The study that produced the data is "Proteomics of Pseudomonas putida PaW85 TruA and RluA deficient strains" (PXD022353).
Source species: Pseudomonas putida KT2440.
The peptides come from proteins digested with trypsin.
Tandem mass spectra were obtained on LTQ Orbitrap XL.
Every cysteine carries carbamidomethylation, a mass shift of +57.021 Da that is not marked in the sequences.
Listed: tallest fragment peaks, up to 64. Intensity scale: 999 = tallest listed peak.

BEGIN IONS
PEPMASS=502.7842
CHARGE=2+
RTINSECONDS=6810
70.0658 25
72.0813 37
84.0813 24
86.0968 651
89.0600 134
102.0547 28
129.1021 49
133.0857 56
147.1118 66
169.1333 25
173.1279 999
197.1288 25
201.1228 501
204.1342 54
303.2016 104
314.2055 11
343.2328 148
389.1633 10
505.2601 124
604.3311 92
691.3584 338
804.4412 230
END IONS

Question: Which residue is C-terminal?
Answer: Lysine (K)

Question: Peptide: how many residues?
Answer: It contains 10 residues.

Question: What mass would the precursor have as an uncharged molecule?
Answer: Neutral mass = 2 × (m/z − 1.00728) = 1003.554 Da.

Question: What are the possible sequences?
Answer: SLLSVSDVGK
Confidence in the match: 99%

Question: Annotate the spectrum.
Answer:
m/z 72.0813: V immonium
m/z 84.0813: K-NH3 immonium
m/z 86.0968: L/I immonium
m/z 129.1021: y1-H2O
m/z 147.1118: y1
m/z 173.1279: a2
m/z 201.1228: b2
m/z 204.1342: y2
m/z 303.2016: y3
m/z 314.2055: b3
m/z 389.1633: internal SVSD
m/z 505.2601: y5
m/z 604.3311: y6
m/z 691.3584: y7
m/z 804.4412: y8

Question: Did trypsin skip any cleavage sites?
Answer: Missed cleavages: none.